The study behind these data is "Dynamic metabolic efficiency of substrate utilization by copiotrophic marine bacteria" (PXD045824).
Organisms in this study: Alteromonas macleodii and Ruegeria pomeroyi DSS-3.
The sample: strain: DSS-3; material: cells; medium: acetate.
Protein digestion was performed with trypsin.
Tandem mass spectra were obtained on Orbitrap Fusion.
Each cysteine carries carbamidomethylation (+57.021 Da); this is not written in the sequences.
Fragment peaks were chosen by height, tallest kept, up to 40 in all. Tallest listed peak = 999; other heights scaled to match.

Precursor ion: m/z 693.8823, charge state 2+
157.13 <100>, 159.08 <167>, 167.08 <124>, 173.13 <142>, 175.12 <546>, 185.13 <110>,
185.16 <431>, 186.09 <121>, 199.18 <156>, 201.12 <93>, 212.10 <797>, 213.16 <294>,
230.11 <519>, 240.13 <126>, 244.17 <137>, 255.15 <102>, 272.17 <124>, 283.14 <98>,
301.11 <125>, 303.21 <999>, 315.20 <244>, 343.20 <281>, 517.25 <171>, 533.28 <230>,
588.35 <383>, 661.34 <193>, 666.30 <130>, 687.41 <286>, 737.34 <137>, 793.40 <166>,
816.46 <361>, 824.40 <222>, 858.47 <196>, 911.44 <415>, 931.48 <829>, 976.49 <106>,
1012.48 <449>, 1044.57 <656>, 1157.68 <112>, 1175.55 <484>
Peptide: ASALLDEVGLDKR
Certainty: confident
Modifications: none | Chemical formula: C59H103N17O21 | Monoisotopic mass: 1385.7514 Da | Share of listed intensity explained: 55% | Cleavages seen: 9 of 12 | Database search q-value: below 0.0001 | Source protein: Oligopeptide ABC transporter, periplasmic oligopeptide-binding protein (SPO0560, Q5LVY4) | Order not fixed by the main ion series: A1-S2, G9-D11
Explained peaks:
157.13 <100> = internal-AL-CO, 159.08 <167> = b2, 167.08 <124> = unassigned, 173.13 <142> = unassigned, 175.12 <546> = y1, 185.13 <110> = internal-AL,
185.16 <431> = unassigned, 186.09 <121> = unassigned, 199.18 <156> = unassigned, 201.12 <93> = unassigned, 212.10 <797> = b3-H2O, 213.16 <294> = unassigned,
230.11 <519> = b3, 240.13 <126> = unassigned, 244.17 <137> = unassigned, 255.15 <102> = unassigned, 272.17 <124> = unassigned, 283.14 <98> = unassigned,
301.11 <125> = unassigned, 303.21 <999> = y2, 315.20 <244> = a4, 343.20 <281> = b4, 517.25 <171> = unassigned, 533.28 <230> = unassigned,
588.35 <383> = y5, 661.34 <193> = unassigned, 666.30 <130> = unassigned, 687.41 <286> = y6, 737.34 <137> = unassigned, 793.40 <166> = unassigned,
816.46 <361> = y7, 824.40 <222> = unassigned, 858.47 <196> = unassigned, 911.44 <415> = unassigned, 931.48 <829> = y8, 976.49 <106> = unassigned,
1012.48 <449> = unassigned, 1044.57 <656> = y9, 1157.68 <112> = unassigned, 1175.55 <484> = unassigned
Apparently also in the isolation window: VLYTSYQGGFPR, 2+, precursor 694.35. Ions: b2 213.16, y5 533.28, y6 661.34, y7 824.40, y8 911.44, y9 1012.48, y10 1175.55